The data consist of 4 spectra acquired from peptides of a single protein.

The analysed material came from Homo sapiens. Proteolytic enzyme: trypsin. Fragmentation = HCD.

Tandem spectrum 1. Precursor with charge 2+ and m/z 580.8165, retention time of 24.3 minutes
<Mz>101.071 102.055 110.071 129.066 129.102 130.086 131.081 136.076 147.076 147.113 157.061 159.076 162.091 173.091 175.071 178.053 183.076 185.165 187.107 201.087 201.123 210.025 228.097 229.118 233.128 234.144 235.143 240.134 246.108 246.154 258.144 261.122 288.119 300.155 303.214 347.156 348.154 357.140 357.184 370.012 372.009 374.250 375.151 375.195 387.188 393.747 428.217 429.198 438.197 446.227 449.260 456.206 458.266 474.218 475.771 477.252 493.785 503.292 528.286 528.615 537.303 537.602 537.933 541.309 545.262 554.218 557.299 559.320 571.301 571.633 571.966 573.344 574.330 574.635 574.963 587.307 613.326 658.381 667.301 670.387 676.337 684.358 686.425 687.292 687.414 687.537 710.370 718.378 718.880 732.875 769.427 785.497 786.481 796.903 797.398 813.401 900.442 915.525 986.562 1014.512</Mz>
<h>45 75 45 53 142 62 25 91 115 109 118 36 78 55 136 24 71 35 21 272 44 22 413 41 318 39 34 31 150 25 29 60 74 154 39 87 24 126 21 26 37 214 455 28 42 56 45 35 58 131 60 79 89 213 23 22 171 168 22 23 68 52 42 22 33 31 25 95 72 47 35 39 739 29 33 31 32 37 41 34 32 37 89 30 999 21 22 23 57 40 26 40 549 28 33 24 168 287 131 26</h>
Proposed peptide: SSAEVIAQ[+0.9840]ARK [99%]
Peak assignments: y1 (147.11) | y2 (303.21) | y3 (374.25) | y4 (503.29) | y5 (574.33) | y6 (687.41) | y7 (786.48) | y7^2+ (393.75) | y8 (915.53) | y8^2+ (458.27) | y9 (986.56) | y9^2+ (493.79) | y10^2+ (537.30) | b2 (175.07) | b3 (246.11) | b4 (375.15) | b5 (474.22) | b6 (587.31) | b10 (1014.51) | y1-H2O (129.10) | y1-NH3 (130.09) | y5-NH3 (557.30) | y6-NH3 (670.39) | y8-H2O^2+ (449.26) | b2-H2O (157.06) | b3-H2O (228.10) | b4-H2O (357.14) | b5-H2O (456.21) | a2 (147.08) | a4 (347.16) | a5 (446.23) | int SA-CO (131.08) | int SA (159.08) | int AE-CO (173.09) | int AE-H2O (183.08) | int AE (201.09) | int EV-CO (201.12) | int EV (229.12) | int SAE (288.12) | int AEV (300.16) | int SAEV (387.19) | imm(E) (102.06)

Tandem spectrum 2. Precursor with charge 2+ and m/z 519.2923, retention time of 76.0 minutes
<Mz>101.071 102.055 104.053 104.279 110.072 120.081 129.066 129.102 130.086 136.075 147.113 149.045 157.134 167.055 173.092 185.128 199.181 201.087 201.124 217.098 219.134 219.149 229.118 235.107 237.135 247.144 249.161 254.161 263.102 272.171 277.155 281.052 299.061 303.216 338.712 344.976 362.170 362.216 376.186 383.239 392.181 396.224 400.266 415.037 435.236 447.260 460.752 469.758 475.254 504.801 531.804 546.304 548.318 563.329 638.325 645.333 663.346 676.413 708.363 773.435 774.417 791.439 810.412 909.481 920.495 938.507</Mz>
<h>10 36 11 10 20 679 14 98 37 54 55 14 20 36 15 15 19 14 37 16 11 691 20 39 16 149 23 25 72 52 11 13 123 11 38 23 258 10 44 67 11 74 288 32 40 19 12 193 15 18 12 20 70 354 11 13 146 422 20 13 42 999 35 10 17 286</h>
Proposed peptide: VFN[+0.9840]LYPRK [99%]
Peak assignments: y1 (147.11) | y2 (303.22) | y3 (400.27) | y4 (563.33) | y5 (676.41) | y5^2+ (338.71) | y6 (791.44) | y6^2+ (396.22) | y7 (938.51) | y7^2+ (469.76) | b2 (247.14) | b3 (362.17) | b4 (475.25) | y1-H2O (129.10) | y1-NH3 (130.09) | y3-NH3 (383.24) | y4-NH3 (546.30) | y6-NH3 (774.42) | a2 (219.15) | a4 (447.26) | int N[+0.9840]L-CO (201.12) | int N[+0.9840]L (229.12) | int FN[+0.9840]-CO (235.11) | int LY-CO (249.16) | int PR (254.16) | int FN[+0.9840] (263.10) | int LY (277.16) | int FN[+0.9840]L (376.19) | int N[+0.9840]LY (392.18) | imm(F) (120.08) | imm(Y) (136.08)

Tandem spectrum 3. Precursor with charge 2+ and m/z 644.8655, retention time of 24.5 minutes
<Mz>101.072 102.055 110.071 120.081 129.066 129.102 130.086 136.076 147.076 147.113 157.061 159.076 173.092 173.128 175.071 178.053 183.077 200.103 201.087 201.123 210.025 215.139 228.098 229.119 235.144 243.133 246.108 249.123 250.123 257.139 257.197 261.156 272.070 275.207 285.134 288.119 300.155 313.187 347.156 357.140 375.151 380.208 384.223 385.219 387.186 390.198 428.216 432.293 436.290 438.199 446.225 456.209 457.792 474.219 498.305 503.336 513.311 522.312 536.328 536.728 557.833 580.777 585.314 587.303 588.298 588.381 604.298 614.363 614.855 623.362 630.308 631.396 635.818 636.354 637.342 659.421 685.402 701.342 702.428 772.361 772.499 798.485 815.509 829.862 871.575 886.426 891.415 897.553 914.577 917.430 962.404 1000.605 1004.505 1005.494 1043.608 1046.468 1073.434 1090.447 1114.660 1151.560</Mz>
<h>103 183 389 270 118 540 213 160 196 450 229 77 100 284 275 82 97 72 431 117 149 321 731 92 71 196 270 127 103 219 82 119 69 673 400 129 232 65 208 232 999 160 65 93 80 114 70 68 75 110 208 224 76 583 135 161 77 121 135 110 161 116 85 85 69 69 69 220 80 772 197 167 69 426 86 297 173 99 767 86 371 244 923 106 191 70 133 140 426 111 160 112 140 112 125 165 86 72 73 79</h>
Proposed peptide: SSAEVIAQAR[+0.9840]KK [90%]
Peak assignments: y1 (147.11) | y2 (275.21) | y3 (432.29) | y6 (702.43) | y7 (815.51) | y8 (914.58) | y8^2+ (457.79) | y9^2+ (522.31) | y10 (1114.66) | y10^2+ (557.83) | b2 (175.07) | b3 (246.11) | b4 (375.15) | b5 (474.22) | b6 (587.30) | y1-H2O (129.10) | y1-NH3 (130.09) | y2-H2O (257.20) | y5-NH3 (614.36) | y6-NH3 (685.40) | y7-NH3 (798.49) | y8-NH3 (897.55) | y9-H2O^2+ (513.31) | b2-H2O (157.06) | b3-H2O (228.10) | b4-H2O (357.14) | b5-H2O (456.21) | a2 (147.08) | a4 (347.16) | a5 (446.23) | p-NH3^2+ (636.35) | int SA (159.08) | int AE-CO (173.09) | int AE-H2O (183.08) | int AQ (200.10) | int AE (201.09) | int EV-CO (201.12) | int EV (229.12) | int SAE (288.12) | int AEV (300.16) | int IAQ (313.19) | int IAQA (384.22) | int SAEV (387.19) | imm(Q) (101.07) | imm(E) (102.06)

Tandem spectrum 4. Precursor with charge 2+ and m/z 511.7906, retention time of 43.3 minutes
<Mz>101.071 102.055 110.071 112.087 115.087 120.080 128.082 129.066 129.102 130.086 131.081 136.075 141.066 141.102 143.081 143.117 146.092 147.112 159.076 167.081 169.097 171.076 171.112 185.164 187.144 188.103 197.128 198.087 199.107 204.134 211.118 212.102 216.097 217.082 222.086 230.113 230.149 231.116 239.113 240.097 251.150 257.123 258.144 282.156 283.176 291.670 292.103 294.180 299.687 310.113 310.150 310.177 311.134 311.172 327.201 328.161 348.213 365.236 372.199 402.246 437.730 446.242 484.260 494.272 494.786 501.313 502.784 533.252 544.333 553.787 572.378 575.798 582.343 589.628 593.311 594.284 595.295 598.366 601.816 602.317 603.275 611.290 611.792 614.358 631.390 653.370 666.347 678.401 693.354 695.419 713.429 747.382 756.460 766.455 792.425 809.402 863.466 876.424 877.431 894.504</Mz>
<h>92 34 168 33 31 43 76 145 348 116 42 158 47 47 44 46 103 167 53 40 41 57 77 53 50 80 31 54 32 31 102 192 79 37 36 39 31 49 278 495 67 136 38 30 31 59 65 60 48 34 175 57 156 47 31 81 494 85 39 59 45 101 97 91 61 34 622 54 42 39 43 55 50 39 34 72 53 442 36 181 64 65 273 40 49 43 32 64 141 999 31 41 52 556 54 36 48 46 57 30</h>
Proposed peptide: QQAPPVRNL [99%]
Peak assignments: y3 (402.25) | y4 (501.31) | y5 (598.37) | y5^2+ (299.69) | y6 (695.42) | y6^2+ (348.21) | y7 (766.46) | b2 (257.12) | b3 (328.16) | b8^2+ (446.24) | b2-H2O (239.11) | b2-NH3 (240.10) | b3-H2O (310.15) | b3-NH3 (311.13) | b8-NH3^2+ (437.73) | a1 (101.07) | p-H2O^2+ (502.78) | int AP-CO (141.10) | int AP (169.10) | int PV (197.13) | int PPV (294.18) | imm(R-NH3) (112.09)

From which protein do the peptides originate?
Dihydropyrimidinase-related protein 2 (DPYSL2, Q16555).

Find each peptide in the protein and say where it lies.
SSAEVIAQARK (259-269), SSAEVIAQARKK (259-270), VFNLYPRK (391-398), QQAPPVRNL (526-534).

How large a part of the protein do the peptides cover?
29 of the 572 residues, or 5%.